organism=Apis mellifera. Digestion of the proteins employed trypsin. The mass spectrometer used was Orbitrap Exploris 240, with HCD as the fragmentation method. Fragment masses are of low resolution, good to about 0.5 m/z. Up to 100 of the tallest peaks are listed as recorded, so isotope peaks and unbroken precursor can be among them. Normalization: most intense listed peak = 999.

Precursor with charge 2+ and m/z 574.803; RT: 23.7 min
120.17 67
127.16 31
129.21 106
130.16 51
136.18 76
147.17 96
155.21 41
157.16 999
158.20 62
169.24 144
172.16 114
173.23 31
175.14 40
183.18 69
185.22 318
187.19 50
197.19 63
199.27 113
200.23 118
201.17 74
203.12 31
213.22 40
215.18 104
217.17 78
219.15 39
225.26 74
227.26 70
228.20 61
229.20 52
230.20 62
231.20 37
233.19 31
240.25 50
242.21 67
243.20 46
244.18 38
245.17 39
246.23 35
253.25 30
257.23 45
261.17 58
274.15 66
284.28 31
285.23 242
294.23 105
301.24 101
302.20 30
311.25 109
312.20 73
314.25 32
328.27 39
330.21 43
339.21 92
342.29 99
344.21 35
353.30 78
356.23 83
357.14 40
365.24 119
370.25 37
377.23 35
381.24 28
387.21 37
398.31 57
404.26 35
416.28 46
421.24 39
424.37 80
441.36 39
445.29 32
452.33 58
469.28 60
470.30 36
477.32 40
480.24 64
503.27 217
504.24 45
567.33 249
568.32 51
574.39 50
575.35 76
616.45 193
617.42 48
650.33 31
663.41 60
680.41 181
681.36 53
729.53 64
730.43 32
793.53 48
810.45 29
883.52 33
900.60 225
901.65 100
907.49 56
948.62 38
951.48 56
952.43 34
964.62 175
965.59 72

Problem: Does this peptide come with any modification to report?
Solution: Yep: oxidation on M10.

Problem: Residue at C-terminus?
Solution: Lysine, symbol K.

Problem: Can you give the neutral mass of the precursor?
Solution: Result 1147.591 Da; calc: (m/z − 1.00728) × 2.

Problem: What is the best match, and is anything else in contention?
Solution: AIGNLISDAM[Oxidation]K
How sure: 0.99
Close rivals: nothing close

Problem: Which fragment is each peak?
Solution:
mz,ion
129.21,y1-H2O
147.17,y1
157.16,a2
185.22,b2
242.21,b3
294.23,y2
328.27,a4
339.21,b4-NH3
356.23,b4
365.24,y3
452.33,b5-NH3
469.28,b5
480.24,y4
567.33,y5
568.32,y5 isotope
663.41,y6-NH3
680.41,y6
681.36,y6 isotope
793.53,y7
907.49,y8
964.62,y9
965.59,y9 isotope

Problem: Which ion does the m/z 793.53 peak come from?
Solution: m/z 793.53 = y7; the last 7 residues (LISDAMK), charge 1+.

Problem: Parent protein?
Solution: Heat shock protein 60A (409384, A0A7M7R753), residues 176 to 186.

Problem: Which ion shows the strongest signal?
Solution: Ion a2 is the peak at m/z 157.16: the first 2 residues (AI), charge 1+, minus CO.